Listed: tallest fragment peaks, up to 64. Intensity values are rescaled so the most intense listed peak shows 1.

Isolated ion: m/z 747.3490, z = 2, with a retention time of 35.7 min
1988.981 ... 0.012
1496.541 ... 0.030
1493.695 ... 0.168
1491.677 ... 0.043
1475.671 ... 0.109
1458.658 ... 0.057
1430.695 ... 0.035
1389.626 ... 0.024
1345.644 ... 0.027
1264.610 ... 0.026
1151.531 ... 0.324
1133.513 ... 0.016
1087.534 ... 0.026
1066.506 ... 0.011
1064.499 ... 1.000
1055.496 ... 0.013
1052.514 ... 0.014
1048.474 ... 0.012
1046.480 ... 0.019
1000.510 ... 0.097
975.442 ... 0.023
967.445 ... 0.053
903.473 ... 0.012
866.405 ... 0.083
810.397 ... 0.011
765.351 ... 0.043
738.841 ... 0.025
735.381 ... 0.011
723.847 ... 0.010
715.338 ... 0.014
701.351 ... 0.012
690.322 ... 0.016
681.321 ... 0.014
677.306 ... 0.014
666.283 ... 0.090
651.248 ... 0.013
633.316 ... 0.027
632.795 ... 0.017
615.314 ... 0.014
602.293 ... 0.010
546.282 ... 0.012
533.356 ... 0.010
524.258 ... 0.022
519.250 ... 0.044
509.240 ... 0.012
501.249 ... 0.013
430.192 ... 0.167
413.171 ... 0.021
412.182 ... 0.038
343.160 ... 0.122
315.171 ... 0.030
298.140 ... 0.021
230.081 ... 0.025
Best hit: NDLSPTTVM[Oxidation]SEGAR [99%]
Chemical formula: C59H100N18O25S
Calculated mass: 1492.6828 Da
Error: +0.5 ppm
Peak labels:
b3	343.160
b4-H2O	412.182
b4-NH3	413.171
b4	430.192
b5-H2O	509.240
y5	519.250
y6	666.283
y13-H2O^2	681.321
y13^2	690.322
y7-CH4SO	701.351
parent-NH3^2	738.841
y7	765.351
b8-H2O	810.397
y8	866.405
y9	967.445
b9	975.442
y10-H2O	1046.480
y10	1064.499
y11-CH4SO	1087.534
y11-H2O	1133.513
y11	1151.531
y12	1264.610

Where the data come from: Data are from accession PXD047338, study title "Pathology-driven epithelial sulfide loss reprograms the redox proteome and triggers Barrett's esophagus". In terms of species, the sample is from Homo sapiens. Conditions of this sample: material: esophageal biopsy. Protein digestion was performed with trypsin. The peptides were measured on timsTOF Pro 2.